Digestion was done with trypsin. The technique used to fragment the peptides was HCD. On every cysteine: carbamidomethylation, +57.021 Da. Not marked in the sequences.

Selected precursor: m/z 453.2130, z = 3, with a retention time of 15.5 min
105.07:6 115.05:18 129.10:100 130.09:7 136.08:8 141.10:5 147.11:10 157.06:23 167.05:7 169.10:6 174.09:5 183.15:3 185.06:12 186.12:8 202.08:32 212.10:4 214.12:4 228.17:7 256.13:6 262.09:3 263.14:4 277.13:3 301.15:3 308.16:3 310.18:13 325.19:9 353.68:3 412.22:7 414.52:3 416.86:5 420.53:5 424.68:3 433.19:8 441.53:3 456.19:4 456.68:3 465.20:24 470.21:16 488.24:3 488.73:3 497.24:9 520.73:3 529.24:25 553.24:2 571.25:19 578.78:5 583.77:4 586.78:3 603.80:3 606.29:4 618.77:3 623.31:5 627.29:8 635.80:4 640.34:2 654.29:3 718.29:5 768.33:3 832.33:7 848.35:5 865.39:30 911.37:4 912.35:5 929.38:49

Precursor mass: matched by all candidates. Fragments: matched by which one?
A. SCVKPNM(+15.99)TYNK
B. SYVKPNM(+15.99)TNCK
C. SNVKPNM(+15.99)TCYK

The answer is C.

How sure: confident
Fragment ions: 129.10 = y1-H2O, 130.09 = y1-NH3, 136.08 = immonium Y, 147.11 = y1, 174.09 = a2, 185.06 = b2-NH3, 186.12 = NV-CO internal, 202.08 = b2, 212.10 = PN internal, 214.12 = NV internal, 228.17 = VK internal, 262.09 = NM(+15.99) internal, 277.13 = y4-H2O++, 301.15 = b3, 310.18 = y2, 412.22 = b4-NH3, 433.19 = y7-CH4SO++, 456.19 = y7-H2O++, 456.68 = y7-NH3++, 465.20 = y7++, 470.21 = y3, 497.24 = y8-CH4SO++, 520.73 = y8-NH3++, 529.24 = y8++, 553.24 = y4-H2O, 571.25 = y4, 578.78 = y9++, 603.80 = y10-CH4SO++, 623.31 = b6-NH3, 627.29 = y10-NH3++, 635.80 = y10++, 640.34 = b6, 654.29 = y5-CH4SO, 718.29 = y5, 768.33 = y6-CH4SO, 832.33 = y6, 865.39 = y7-CH4SO, 911.37 = y7-H2O, 912.35 = y7-NH3, 929.38 = y7